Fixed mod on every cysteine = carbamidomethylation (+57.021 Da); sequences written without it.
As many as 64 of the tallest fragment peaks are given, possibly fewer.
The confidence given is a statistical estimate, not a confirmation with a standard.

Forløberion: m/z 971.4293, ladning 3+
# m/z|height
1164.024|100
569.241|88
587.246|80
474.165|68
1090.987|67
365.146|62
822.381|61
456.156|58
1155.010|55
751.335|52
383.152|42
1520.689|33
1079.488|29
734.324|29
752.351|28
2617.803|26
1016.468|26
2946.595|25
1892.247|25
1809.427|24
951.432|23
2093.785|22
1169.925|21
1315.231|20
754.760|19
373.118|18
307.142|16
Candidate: [Gln->pyro-Glu]-QTCTLFFSWHTPLACEQATECSVR (confidence 90%)
Protein match: Cation-independent mannose-6-phosphate receptor (IGF2R, P11717)
Species: Homo sapiens
Observed mass: 2911.266 Da
Fragment ions:
| m/z | ion |
|---|---|
| 373.12 | b3 |
| 456.16 | b4-H2O |
| 474.17 | b4 |
| 569.24 | b5-H2O |
| 587.25 | b5 |
| 734.32 | b6 |
| 751.34 | y6 |
| 822.38 | y7 |
| 1016.47 | y17++ |
| 1079.49 | y9 |
| 1155.01 | y19-NH3++ |
| 1520.69 | y13 |

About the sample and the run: The origin of the sample is Homo sapiens. Recorded for this sample: strain: OVCAR5; material: exosomes from cell culture; health: epithelial ovarian cancer; method: Q Exactive LC-MS/MS. Proteins were proteolysed with trypsin. The peptide ions were fragmented by HCD.